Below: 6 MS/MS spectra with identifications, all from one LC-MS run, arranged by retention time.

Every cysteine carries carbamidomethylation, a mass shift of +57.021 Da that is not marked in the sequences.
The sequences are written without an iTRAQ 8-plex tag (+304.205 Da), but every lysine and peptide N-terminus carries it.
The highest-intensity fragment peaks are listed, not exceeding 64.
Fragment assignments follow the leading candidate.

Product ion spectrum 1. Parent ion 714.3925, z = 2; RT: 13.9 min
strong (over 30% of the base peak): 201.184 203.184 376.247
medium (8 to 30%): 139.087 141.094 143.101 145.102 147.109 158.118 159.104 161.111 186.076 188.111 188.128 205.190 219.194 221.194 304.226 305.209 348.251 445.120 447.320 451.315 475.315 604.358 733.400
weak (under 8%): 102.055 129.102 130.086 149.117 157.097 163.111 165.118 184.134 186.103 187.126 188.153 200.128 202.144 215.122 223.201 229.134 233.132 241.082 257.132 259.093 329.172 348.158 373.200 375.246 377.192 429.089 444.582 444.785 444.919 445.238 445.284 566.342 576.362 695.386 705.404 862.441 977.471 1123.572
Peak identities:
451.315  y1 +K
566.342  y2 +D
695.386  y3 +E
376.247  b1 +A
475.315  b2 +V
604.358  b3 +E
733.400  b4 +E
862.441  b5 +E
977.471  b6 +D
348.251  a1
447.320  a2
576.362  a3
705.404  a4
102.055  imm E
305.209  whole tag
Sequence: AVEEEDK
Confidence in the match: high
Other possibilities: none
Modifications: only the fixed ones
Error: -4.2 ppm
Share of listed intensity explained: 34%
Bond coverage: 6 of 6
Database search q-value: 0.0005
Precursor neutral mass: 1426.770 Da
Stretches of unproven order: none

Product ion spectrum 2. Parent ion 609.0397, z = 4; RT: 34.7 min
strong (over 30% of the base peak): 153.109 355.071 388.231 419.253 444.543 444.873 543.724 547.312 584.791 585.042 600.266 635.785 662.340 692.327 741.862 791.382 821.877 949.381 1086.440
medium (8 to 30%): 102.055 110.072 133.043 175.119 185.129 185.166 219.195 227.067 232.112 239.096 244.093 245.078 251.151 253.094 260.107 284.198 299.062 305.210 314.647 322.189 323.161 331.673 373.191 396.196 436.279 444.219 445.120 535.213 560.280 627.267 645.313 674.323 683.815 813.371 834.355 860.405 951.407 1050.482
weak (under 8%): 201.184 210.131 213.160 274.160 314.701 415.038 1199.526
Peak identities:
175.119  y1 +R
388.231  y3 +VN
560.280  y5 +GD
674.323  y6 +N
834.355  y7 +C
949.381  y8 +D
1086.440  y9 +H
543.724  y9²⁺
1199.526  y10 +L
600.266  y10²⁺
635.785  y11²⁺ +A
692.327  y12²⁺ +I
741.862  y13²⁺ +V
821.877  y14²⁺ +C
419.253  b1 +N
547.312  b2 +Q
662.340  b3 +D
791.382  b4 +E
1050.482  b6 +CV
535.213  y9-NH3²⁺
627.267  y11-NH3²⁺
683.815  y12-NH3²⁺
813.371  y14-NH3²⁺
645.313  b3-NH3
185.129  int(IA)
185.166  int(VI-CO)
213.160  int(VI)
227.067  int(DE-H2O)
232.112  int(CV-CO)
244.093  int(QD)
245.078  int(DE)
251.151  int(LH)
253.094  int(HD)
260.107  int(CV)
284.198  int(VIA)
322.189  int(ALH)
373.191  int(CVI)
102.055  imm E
110.072  imm H
133.043  imm C(cam)
305.210  whole tag
Sequence: NQDECVIALHDCNGDVNR
Confidence in the match: fairly high
Other possibilities: none
Modifications: only the fixed ones
Error: +7.4 ppm
Share of listed intensity explained: 64%
Bond coverage: 15 of 17
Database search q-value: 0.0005
Precursor neutral mass: 2432.130 Da
Stretches of unproven order: G14-D15, V16-N17

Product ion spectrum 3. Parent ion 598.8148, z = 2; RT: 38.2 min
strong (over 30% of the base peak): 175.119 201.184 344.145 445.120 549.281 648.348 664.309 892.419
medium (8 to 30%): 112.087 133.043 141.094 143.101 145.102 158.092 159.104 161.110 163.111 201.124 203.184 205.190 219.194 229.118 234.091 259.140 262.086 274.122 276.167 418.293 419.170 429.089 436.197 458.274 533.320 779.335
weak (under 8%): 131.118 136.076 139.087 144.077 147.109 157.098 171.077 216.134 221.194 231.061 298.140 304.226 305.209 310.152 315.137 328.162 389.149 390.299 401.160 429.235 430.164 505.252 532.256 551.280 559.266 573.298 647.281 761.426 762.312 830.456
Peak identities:
175.119  y1 +R
276.167  y2 +T
436.197  y3 +C
549.281  y4 +L
664.309  y5 +D
779.335  y6 +D
418.293  b1 +L
533.320  b2 +D
648.348  b3 +D
158.092  y1-NH3
259.140  y2-NH3
419.170  y3-NH3
532.256  y4-NH3
647.281  y5-NH3
762.312  y6-NH3
390.299  a1
201.124  int(DL-CO)
229.118  int(DL)
231.061  int(DD)
234.091  int(CT-CO)
262.086  int(CT)
274.122  int(LC)
344.145  int(DDL)
389.149  int(DLC)
112.087  imm R-NH3
133.043  imm C(cam)
305.209  whole tag
Sequence: LDDLCTR
Confidence in the match: high
Other possibilities: none
Modifications: only the fixed ones
Error: -1.9 ppm
Share of listed intensity explained: 64%
Bond coverage: 6 of 6
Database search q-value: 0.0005
Precursor neutral mass: 1195.615 Da
Stretches of unproven order: none

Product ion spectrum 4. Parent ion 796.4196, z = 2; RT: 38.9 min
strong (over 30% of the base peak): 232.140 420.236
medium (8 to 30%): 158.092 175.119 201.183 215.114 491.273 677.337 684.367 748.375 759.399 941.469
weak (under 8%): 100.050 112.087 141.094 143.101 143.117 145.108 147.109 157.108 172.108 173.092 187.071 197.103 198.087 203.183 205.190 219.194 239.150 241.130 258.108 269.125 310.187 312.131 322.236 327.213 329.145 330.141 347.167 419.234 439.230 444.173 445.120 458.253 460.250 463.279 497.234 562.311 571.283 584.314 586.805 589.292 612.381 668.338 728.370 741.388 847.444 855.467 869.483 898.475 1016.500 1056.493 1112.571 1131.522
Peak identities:
175.119  y1 +R
232.140  y2 +G
347.167  y3 +D
460.250  y4 +L
589.292  y5 +E
458.253  y8²⁺ +AVR
586.805  y11²⁺ +AAD
420.236  b1 +D
491.273  b2 +A
562.311  b3 +A
677.337  b4 +D
748.375  b5 +A
847.444  b6 +V
157.108  y1-H2O
158.092  y1-NH3
215.114  y2-NH3
330.141  y3-NH3
571.283  y5-H2O
728.370  y6-NH3
898.475  y8-NH3
463.279  a2
187.071  int(AD)
258.108  int(AAD)
327.213  int(AVR)
329.145  int(AADA)
112.087  imm R-NH3
Sequence: DAADAVRELDGR
Confidence in the match: high
Other possibilities: none
Modifications: only the fixed ones
Error: -1.4 ppm
Share of listed intensity explained: 65%
Bond coverage: 11 of 11
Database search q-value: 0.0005
Precursor neutral mass: 1590.825 Da
Stretches of unproven order: none

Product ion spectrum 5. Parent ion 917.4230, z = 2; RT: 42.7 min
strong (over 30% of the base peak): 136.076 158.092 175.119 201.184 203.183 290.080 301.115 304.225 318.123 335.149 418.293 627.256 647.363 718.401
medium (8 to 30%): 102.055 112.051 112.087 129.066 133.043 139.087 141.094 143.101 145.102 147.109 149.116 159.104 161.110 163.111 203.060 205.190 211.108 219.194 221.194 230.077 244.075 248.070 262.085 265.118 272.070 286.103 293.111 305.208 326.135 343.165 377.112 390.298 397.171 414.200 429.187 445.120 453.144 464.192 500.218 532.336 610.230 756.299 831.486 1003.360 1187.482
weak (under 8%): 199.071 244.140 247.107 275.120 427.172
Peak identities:
175.119  y1 +R
335.149  y2 +C
464.192  y3 +E
627.256  y4 +Y
756.299  y5 +E
1003.360  y7 +SC
1187.482  y9 +AL
418.293  b1 +I
532.336  b2 +N
647.363  b3 +D
718.401  b4 +A
831.486  b5 +L
158.092  y1-NH3
318.123  y2-NH3
610.230  y4-NH3
390.298  a1
230.077  int(ND)
248.070  int(SC)
262.085  int(CE-CO)
265.118  int(EY-CO)
272.070  int(CE-H2O)
290.080  int(CE)
293.111  int(EY)
301.115  int(NDA)
377.112  int(SCE)
414.200  int(NDAL)
453.144  int(CEY)
102.055  imm E
112.087  imm R-NH3
133.043  imm C(cam)
136.076  imm Y
305.208  whole tag
Sequence: INDALSCEYECR
Confidence in the match: high
Other possibilities: none
Modifications: only the fixed ones
Error: -1.4 ppm
Share of listed intensity explained: 63%
Bond coverage: 10 of 11
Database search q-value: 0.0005
Precursor neutral mass: 1832.831 Da
Stretches of unproven order: S6-C7

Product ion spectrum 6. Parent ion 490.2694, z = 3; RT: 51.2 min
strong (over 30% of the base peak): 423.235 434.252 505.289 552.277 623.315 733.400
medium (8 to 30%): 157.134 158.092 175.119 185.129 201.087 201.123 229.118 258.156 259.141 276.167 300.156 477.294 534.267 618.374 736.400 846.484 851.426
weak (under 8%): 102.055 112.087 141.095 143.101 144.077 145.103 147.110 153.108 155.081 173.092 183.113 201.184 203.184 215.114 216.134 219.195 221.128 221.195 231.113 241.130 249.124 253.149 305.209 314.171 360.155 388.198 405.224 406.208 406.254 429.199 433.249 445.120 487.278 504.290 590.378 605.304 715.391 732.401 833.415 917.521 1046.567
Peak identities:
175.119  y1 +R
276.167  y2 +T
423.235  y3 +F
552.277  y4 +E
623.315  y5 +A
736.400  y6 +L
851.426  y7 +D
434.252  b1 +E
505.289  b2 +A
618.374  b3 +L
733.400  b4 +D
846.484  b5 +L
917.521  b6 +A
1046.567  b7 +E
158.092  y1-NH3
258.156  y2-H2O
259.141  y2-NH3
405.224  y3-H2O
406.208  y3-NH3
534.267  y4-H2O
605.304  y5-H2O
833.415  y7-H2O
487.278  b2-H2O
715.391  b4-H2O
477.294  a2
590.378  a3
157.134  int(AL-CO)
173.092  int(AE-CO)
185.129  int(AL)
201.087  int(AE)
201.123  int(LD-CO)
221.128  int(FT-CO)
229.118  int(LD)
231.113  int(FT-H2O)
249.124  int(FT)
300.156  int(ALD)
314.171  int(LAE)
429.199  int(DLAE)
102.055  imm E
112.087  imm R-NH3
305.209  whole tag
Sequence: EALDLAEFTR
Confidence in the match: high
Other possibilities: none
Modifications: only the fixed ones
Error: -0.8 ppm
Share of listed intensity explained: 91%
Bond coverage: 9 of 9
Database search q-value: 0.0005
Precursor neutral mass: 1467.786 Da
Stretches of unproven order: none

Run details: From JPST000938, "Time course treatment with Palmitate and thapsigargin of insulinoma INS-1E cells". The sample originates from Rattus rattus. Experimental condition: material: INS-1E insulinoma cells; strain: INS-1E. Cleavage enzyme: trypsin. Fragmentation by HCD; spectra measured on LTQ Orbitrap Velos.